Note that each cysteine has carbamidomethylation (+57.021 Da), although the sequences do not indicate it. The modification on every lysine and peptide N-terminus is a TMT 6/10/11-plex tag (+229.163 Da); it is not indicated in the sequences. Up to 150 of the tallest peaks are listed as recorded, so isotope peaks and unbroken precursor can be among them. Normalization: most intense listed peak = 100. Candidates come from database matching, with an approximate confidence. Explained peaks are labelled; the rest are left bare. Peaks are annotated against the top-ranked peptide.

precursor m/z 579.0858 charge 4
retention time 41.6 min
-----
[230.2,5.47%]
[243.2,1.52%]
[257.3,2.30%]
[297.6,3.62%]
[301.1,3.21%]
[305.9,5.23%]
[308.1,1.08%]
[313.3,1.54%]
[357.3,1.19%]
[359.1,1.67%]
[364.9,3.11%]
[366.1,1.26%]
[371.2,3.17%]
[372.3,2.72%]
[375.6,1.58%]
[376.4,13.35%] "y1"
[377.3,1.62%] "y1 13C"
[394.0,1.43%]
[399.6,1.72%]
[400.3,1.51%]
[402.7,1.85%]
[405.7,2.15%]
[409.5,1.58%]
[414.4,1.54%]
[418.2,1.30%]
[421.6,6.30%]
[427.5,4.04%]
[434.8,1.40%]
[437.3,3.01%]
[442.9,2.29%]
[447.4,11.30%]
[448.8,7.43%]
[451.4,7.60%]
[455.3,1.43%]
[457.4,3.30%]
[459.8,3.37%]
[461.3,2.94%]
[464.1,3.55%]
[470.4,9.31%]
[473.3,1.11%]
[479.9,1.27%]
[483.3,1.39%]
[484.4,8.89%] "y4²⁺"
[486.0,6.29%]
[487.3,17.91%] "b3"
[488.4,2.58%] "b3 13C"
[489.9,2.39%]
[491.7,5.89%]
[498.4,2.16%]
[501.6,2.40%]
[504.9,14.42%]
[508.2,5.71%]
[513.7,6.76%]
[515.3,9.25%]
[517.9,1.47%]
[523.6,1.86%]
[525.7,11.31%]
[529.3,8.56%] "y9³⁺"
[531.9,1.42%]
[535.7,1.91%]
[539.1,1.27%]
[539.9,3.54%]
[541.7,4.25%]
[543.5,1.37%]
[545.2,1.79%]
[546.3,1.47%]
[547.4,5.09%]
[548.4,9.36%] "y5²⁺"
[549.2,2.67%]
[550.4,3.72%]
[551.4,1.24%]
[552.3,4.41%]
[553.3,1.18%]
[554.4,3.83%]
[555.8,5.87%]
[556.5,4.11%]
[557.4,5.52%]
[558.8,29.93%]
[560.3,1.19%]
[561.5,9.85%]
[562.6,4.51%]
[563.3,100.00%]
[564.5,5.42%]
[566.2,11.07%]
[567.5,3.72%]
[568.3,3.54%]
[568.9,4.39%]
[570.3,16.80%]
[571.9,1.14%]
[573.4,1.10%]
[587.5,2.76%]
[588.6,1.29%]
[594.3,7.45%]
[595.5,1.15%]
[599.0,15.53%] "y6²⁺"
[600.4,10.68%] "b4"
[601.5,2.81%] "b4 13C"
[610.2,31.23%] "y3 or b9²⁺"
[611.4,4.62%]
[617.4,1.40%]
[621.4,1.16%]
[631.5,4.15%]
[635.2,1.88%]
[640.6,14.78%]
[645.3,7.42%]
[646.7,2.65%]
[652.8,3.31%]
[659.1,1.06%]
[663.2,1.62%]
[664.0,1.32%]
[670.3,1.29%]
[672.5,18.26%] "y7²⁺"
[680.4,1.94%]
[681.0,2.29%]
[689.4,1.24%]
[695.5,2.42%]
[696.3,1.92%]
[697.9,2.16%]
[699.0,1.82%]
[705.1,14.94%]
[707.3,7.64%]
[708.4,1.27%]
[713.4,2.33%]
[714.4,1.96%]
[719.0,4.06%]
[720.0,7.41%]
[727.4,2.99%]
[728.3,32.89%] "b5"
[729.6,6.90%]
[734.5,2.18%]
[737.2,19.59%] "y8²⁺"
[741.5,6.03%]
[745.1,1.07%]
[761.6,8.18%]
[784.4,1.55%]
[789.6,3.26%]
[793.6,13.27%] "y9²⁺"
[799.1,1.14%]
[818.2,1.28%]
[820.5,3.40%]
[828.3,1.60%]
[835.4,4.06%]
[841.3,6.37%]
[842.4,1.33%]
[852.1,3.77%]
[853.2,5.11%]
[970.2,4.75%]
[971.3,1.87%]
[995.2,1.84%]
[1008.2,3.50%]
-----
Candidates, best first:
1. AADLQLEM[+15.9949]TQKPHK - firm
Elemental formula: C93[13C]12H176N23[15N]3O29S
Monoisotopic mass: 2312.3131 Da
Explained intensity: 25%
Backbone bonds with an ion: 9 of 13
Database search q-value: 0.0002
Source protein: Branched-chain-amino-acid aminotransferase, mitochondrial (BCAT2, O15382)
Species: Homo sapiens
Observed mass: 2312.314 Da

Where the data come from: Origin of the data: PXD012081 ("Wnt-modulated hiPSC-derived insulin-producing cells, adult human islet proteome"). In terms of species, the sample is from Homo sapiens. Sample details: run type: fraction series; material: hiPSC-derived pancreatic endocrine cells and adult pancreatic islets (mixed in TMT pool); extract: basic pH reversed-phase peptide fraction. Cleaved with trypsin. Which instrument and fragmentation? Orbitrap Fusion and CID. MS2 resolution: low (0.5 m/z tolerance).